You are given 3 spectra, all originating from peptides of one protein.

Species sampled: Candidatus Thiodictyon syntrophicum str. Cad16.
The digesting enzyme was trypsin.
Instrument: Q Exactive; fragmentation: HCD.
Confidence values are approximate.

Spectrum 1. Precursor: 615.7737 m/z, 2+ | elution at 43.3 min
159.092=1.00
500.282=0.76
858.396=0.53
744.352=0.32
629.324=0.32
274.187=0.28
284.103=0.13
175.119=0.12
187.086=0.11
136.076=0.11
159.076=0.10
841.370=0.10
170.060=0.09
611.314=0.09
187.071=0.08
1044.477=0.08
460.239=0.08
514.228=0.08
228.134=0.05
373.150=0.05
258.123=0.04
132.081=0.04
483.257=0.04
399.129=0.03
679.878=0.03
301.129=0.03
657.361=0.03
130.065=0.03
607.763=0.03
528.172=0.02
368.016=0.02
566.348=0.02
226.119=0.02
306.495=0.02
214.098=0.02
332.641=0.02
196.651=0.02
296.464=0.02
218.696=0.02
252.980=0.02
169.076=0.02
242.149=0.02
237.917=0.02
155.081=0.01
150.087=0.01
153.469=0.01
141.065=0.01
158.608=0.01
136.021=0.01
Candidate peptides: {"DAWNDEPEVR": 0.99}
Explained peaks: a2 at 159.076, imm. W at 159.092, y1 at 175.119, b2 at 187.071, int(AW) at 258.123, y2 at 274.187, int(WN) at 301.129, b3 at 373.150, y4-NH3 at 483.257, y4 at 500.282, y8-NH3 2+ at 514.228, y5-H2O at 611.314, y5 at 629.324, y6 at 744.352, y7-NH3 at 841.370, y7 at 858.396, y8 at 1044.477

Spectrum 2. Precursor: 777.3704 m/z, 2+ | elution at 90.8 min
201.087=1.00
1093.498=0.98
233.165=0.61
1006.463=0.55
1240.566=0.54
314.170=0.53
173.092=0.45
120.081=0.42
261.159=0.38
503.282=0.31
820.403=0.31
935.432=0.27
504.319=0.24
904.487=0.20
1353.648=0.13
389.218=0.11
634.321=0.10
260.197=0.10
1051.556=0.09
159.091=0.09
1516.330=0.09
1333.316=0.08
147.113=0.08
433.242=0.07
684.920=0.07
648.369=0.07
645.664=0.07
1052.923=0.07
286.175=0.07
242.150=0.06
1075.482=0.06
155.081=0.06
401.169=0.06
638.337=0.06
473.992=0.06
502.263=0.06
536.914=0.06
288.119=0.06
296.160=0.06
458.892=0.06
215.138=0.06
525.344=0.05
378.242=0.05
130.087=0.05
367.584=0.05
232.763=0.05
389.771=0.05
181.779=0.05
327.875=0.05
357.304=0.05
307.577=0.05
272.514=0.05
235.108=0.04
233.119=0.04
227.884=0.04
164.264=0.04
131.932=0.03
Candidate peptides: {"AELFSADWMNELK": 0.99}
Explained peaks: imm. F at 120.081, y1-NH3 at 130.087, y1 at 147.113, imm. W at 159.091, a2 at 173.092, b2 at 201.087, int(LF-CO) at 233.165, int(FS) at 235.108, y2 at 260.197, int(LF) at 261.159, a3 at 286.175, b3-H2O at 296.160, b3 at 314.170, y4 at 503.282, y5 at 634.321, y6 at 820.403, y7 at 935.432, y8 at 1006.463, y9-H2O at 1075.482, y9 at 1093.498, y10 at 1240.566, y11 at 1353.648

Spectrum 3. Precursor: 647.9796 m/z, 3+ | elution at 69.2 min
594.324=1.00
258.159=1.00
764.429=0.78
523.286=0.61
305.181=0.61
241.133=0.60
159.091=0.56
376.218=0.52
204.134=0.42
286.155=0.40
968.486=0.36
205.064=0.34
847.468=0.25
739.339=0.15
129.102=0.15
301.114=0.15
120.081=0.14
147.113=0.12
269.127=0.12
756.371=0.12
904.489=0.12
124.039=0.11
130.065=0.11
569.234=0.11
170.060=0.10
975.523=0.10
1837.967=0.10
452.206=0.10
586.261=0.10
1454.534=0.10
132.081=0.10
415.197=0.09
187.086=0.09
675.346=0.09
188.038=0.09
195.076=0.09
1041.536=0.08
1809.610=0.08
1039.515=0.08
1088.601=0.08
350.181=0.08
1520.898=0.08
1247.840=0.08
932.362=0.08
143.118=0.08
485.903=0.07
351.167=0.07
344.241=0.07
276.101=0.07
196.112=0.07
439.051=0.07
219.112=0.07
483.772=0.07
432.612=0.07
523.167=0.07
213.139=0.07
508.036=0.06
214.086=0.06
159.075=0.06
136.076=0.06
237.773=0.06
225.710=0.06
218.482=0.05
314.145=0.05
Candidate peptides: {"WVENGIGM(+15.99)AGM(+15.99)GIAFATGK": 0.99}
Explained peaks: imm. F at 120.081, y1-H2O at 129.102, y1 at 147.113, int(TG) at 159.075, imm. W at 159.091, y2 at 204.134, int(GM(+15.99)) at 205.064, int(AF) at 219.112, a2 at 258.159, int(GM(+15.99)A) at 276.101, b2 at 286.155, int(ENG) at 301.114, y3 at 305.181, y4 at 376.218, b3 at 415.197, y5 at 523.286, b5-NH3 at 569.234, b5 at 586.261, y6 at 594.324, b7-NH3 at 739.339, b7 at 756.371, y8 at 764.429, y9-CH4SO at 847.468, y10-CH4SO at 904.489, y10 at 968.486, y11-CH4SO at 975.523, y11 at 1039.515

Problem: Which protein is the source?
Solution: SCP-2 sterol transfer family protein (THSYN_06835, A0A2K8U521).

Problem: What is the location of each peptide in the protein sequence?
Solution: AELFSADWMNELK (2-14), DAWNDEPEVR (15-24), WVENGIGMAGMGIAFATGK (84-102).

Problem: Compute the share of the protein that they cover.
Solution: Out of 139 residues, 42; that is 30%.